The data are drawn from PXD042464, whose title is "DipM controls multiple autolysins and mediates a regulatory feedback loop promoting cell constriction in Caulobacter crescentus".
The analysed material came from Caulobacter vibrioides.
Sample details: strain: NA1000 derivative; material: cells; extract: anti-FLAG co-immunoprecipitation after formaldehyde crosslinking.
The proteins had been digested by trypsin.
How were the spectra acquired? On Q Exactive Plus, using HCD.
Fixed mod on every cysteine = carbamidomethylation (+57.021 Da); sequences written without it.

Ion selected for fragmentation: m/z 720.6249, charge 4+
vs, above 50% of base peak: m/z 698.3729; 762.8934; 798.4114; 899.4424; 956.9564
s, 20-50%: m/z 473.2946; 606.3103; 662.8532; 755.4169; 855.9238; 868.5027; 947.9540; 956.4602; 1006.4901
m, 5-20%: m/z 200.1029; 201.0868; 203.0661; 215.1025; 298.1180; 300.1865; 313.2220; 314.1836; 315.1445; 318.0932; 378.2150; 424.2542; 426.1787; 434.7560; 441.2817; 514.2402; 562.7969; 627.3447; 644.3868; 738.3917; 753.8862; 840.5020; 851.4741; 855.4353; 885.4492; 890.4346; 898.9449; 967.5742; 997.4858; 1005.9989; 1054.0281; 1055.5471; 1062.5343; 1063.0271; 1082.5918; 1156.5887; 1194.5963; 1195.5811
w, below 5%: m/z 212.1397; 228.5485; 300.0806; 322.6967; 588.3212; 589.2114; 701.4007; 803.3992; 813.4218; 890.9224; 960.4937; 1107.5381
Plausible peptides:
1) KIAQWQLVDSN(deam)AEALSFFELDAARR - 0.98
Modifications: deamidation on N11
Elemental formula: C129H199N35O40
Calculated monoisotopic mass: 2878.4614 Da
Mass error: +3.2 ppm
Explained intensity: 86%
Cleavages seen: 17 of 24
Source protein: Soluble lytic murein transglycosylase SdpA (sdpA, A0A0H3C7P1)
Position in protein: 88-112
Neutral mass: 2878.470 Da
Residues the ladder does not order: K1-A3, F17-E19, A22-R25
Peak assignments: {"200.1029": "internal AQ", "201.0868": "internal AE", "203.0661": "internal DS", "212.1397": "b4-H2O²⁺", "215.1025": "internal VD", "300.0806": "internal DSN(deam)-H2O", "313.2220": "b3", "314.1836": "b5²⁺", "315.1445": "internal QW", "318.0932": "internal DSN(deam)", "378.2150": "b6²⁺", "424.2542": "b4-NH3", "434.7560": "b7²⁺", "441.2817": "b4", "473.2946": "y4", "514.2402": "internal AQWQ", "562.7969": "y9²⁺", "588.3212": "y5", "606.3103": "y10²⁺", "662.8532": "y11²⁺", "698.3729": "y12²⁺", "701.4007": "y6", "738.3917": "b6-NH3", "753.8862": "y13-H2O²⁺", "755.4169": "b6", "762.8934": "y13²⁺", "798.4114": "y14²⁺", "813.4218": "y7-NH3", "851.4741": "b7-NH3", "855.9238": "y15²⁺", "868.5027": "b7", "890.4346": "y16-H2O²⁺", "890.9224": "y16-NH3²⁺", "899.4424": "y16²⁺", "947.9540": "y17-H2O²⁺", "956.9564": "y17²⁺", "960.4937": "y8-NH3", "967.5742": "b8", "997.4858": "y18-H2O²⁺", "1006.4901": "y18²⁺", "1054.0281": "y19-H2O²⁺", "1063.0271": "y19²⁺", "1082.5918": "b9", "1194.5963": "y10-NH3", "1195.5811": "b21-NH3²⁺"}